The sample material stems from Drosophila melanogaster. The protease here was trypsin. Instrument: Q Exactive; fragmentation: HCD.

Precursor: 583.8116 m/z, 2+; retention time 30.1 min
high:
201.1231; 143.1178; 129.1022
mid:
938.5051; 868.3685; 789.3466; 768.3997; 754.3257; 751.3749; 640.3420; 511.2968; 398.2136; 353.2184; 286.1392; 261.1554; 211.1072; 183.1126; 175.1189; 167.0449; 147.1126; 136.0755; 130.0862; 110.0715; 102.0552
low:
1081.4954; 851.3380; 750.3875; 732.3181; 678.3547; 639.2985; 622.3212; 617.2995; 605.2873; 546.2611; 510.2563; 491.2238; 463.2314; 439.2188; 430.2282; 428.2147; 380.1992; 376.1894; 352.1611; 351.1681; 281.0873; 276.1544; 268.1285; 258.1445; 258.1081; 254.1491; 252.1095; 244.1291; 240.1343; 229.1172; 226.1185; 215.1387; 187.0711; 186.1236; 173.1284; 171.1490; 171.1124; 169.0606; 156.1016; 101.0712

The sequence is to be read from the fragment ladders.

The uncharged mass of the precursor at m/z 583.8116 (2+) is 1165.609 Da.

y ladder, starting at 19.018 for water plus a proton, read from the C-terminus:
y1 147.1126: +128.0948 = K
y2 261.1554: +114.0428 = N
y3 398.2136: +137.0582 = H
y4 511.2968: +113.0832 = L/I
y5 640.3420: +129.0452 = E
y6 768.3997: +128.0577 = Q
y8 938.5051: +170.1054 = tentatively A + V, or G + L/I, order unknown
Whole peptide (MH+) minus the last y ion: 228.11 = tentatively D + L/I, or E + V, or M + P, order unknown

Here is the b series, read from the N-terminus and starting from a proton (1.007):
b2 229.1172: +228.1099 = tentatively D + L/I, or E + V, or M + P, order unknown
b3 286.1392: +57.0220 = G

b 286.1392 plus y 768.3997 differs from the neutral mass plus two protons by 113.08 = L/I

Partial sequence: (228.1099 Da)GLQELHNK. Leu and Ile weigh the same, so both are written L.

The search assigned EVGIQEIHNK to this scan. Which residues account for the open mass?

- EV: calculated 228.111, observed 228.1099
Peptide mass: 1165.609 Da (calculated).

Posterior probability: 99%
Identified fragments:
Q immonium 101.0712
a1 102.0552
H immonium 110.0715
y1-H2O 129.1022
y1-NH3 130.0862
internal-GI-CO 143.1178
y1 147.1126
internal-GI 171.1124
a2 201.1231
b2-H2O 211.1072
b2 229.1172
y2-NH3 244.1291
internal-HN 252.1095
internal-QE 258.1081
a3 258.1445
y2 261.1554
b3-H2O 268.1285
b3 286.1392
y6-NH3(2+) 376.1894
y3 398.2136
internal-GIQE 428.2147
b5-NH3 510.2563
y4 511.2968
b6-NH3 639.2985
y5 640.3420
y6-H2O 750.3875
y6-NH3 751.3749
y6 768.3997
y8 938.5051